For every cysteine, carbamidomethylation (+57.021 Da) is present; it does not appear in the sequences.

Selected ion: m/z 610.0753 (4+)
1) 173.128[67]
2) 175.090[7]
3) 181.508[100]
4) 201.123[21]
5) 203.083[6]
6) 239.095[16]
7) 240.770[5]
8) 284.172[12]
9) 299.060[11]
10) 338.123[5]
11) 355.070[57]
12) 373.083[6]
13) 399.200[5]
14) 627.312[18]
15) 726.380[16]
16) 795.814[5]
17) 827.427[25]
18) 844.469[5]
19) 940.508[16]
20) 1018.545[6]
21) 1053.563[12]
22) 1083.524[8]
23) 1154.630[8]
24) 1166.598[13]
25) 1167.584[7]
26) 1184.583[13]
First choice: TVMAMGILHTIDTILTVVEDHK (prob. 90%)
Theoretical neutral mass: 2436.2757 Da
Mass error: -1.5 ppm
Share of listed intensity explained: 46%
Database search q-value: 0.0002
From protein: Importin-8 (IPO8, O15397)
Residues: 605-626
Organism: Homo sapiens
Neutral mass: 2436.272 Da
Assignments: {"y2": 284.172, "y3": 399.200, "y5": 627.312, "y6": 726.380, "y7": 827.427, "y8": 940.508, "y10": 1154.630, "y19++": 1053.563, "b2": 201.123, "a2": 173.128, "int. MA-CO": 175.090, "int. MA": 203.083}

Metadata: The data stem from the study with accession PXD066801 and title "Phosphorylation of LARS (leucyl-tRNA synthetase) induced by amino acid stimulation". Origin (species): Homo sapiens. Sample conditions: strain: HEK293T; material: cells; genotype: overexpression of FLAG-tagged LARS; extract: anti-FLAG affinity purification, in-gel digest of LARS band. Peptides were generated by digestion with trypsin. Measurements were performed with Orbitrap Eclipse as the instrument.